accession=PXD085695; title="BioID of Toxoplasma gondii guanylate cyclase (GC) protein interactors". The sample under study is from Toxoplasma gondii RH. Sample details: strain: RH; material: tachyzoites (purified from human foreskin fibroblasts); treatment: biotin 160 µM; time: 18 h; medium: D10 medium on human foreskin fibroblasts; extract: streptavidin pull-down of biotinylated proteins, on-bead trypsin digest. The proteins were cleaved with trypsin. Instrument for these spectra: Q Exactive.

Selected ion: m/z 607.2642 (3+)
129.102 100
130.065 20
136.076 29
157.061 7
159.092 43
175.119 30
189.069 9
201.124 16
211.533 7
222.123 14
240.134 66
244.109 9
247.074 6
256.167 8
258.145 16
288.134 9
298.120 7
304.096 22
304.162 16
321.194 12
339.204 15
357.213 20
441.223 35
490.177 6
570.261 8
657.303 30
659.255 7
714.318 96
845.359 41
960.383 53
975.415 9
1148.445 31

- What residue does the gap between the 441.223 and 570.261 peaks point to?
  The step is 129.038; glutamate (E) has residue mass 129.043 and matches it.

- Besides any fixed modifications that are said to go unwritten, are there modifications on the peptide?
  The answer is no.

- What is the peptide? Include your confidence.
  {"EKVEWGMDMGSEHER": "near certain, 99%"}

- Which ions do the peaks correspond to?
  159.092 (immonium W) | 175.119 (y1) | 189.069 (int. GM) | 240.134 (b2-H2O) | 244.109 (int. WG) | 247.074 (int. MD) | 258.145 (b2) | 304.096 (int. GMD) | 304.162 (y2) | 339.204 (b3-H2O) | 357.213 (b3) | 441.223 (y3) | 490.177 (int. WGMD) | 570.261 (y4) | 659.255 (y11-NH3²⁺) | 714.318 (y6) | 845.359 (y7) | 960.383 (y8) | 1148.445 (y10)